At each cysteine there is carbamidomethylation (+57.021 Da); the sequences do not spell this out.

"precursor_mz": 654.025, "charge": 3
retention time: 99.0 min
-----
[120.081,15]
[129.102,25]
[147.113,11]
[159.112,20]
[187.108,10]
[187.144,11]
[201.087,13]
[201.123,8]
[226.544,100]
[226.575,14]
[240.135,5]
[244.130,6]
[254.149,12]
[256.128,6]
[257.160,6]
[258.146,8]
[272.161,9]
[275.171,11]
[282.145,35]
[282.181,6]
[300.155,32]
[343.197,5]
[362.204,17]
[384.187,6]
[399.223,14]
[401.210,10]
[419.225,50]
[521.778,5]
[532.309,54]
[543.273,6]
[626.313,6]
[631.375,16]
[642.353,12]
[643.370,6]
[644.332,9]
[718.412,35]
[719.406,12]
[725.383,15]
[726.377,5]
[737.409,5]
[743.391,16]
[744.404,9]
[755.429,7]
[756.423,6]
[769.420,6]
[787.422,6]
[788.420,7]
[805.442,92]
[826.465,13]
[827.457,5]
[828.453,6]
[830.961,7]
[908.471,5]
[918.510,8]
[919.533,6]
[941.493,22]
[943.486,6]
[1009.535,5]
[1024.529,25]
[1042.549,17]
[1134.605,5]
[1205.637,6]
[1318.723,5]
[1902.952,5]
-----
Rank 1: (ac)-ASVVDKLADTLSSVLGSQK, 99%
Mods: acetylation on the N-terminus; Chemical formula: C84H146N22O31; Calculated mass: 1959.0524 Da; Intensity explained: 66%; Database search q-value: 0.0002; Protein: FAD/NAD-binding domain-containing protein (FOMPIDRAFT_161661, S8FBB3); Precursor neutral mass: 1959.053 Da; Order taken from the database: A1-S2, D5-K6
Marked peaks:
129.102  y1-H2O
147.113  y1
159.112  int. SV-CO
187.108  int. SV
201.087  b2
201.123  int. LS
244.130  int. DK
257.160  y2-H2O
258.146  y2-NH3
272.161  a3
275.171  y2
282.145  b3-H2O
300.155  b3
343.197  int. VDK
362.204  y3
399.223  b4
401.210  y4-H2O
419.225  y4
521.778  b10^2+
532.309  y5
631.375  y6
642.353  b6
718.412  y7
755.429  b7
787.422  y8-H2O
788.420  y8-NH3
805.442  y8
826.465  b8
830.961  y16^2+
941.493  b9
1024.529  b10-H2O
1042.549  b10
1134.605  y11
1205.637  y12
1318.723  y13

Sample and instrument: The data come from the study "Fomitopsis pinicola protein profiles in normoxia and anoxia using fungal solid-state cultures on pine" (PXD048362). Origin (species): Fomitopsis pinicola. Proteolysis was carried out with trypsin. Source instrument: Orbitrap Exploris 480.